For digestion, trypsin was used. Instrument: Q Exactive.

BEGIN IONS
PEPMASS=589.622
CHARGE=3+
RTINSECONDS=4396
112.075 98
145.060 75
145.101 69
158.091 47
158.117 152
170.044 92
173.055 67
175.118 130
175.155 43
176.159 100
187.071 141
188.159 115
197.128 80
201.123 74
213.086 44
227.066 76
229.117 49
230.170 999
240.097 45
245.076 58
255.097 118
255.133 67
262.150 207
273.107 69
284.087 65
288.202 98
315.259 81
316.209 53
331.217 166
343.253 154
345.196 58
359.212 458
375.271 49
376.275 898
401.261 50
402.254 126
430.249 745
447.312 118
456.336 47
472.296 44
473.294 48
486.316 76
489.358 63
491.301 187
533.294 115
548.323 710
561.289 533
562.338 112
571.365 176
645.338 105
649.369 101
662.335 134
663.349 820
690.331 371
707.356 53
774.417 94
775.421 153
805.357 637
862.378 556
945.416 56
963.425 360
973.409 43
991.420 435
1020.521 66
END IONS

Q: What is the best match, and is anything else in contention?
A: [TMT6plex]-EAMEDGEIDGN[Deamidated]K[TMT6plex] (prob. 0.99)

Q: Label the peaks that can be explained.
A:
376.28  y(1)
491.30  y(2)
548.32  y(3)
663.35  y(4)
359.21  b(1)
430.25  b(2)
561.29  b(3)
690.33  b(4)
805.36  b(5)
862.38  b(6)
991.42  b(7)
473.29  y(2)-H2O
645.34  y(4)-H2O
973.41  b(7)-H2O
331.22  a(1)
402.25  a(2)
533.29  a(3)
662.34  a(4)
963.43  a(7)
145.06  internal-DG-CO
173.06  internal-DG
187.07  internal-GE
201.12  internal-ID-CO
227.07  internal-ED-H2O
229.12  internal-ID
245.08  internal-ED
230.17  whole tag

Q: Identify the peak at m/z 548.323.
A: The ion at m/z 548.323 is y(3), corresponding to the last 3 residues (GNK), charge 1+.

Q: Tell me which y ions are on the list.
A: y1, y2, y3 and y4.

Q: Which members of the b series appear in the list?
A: b1, b2, b3, b4, b5, b6 and b7.

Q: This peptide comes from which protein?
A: Nucleolin (NCL, P19338), residues 628 to 639.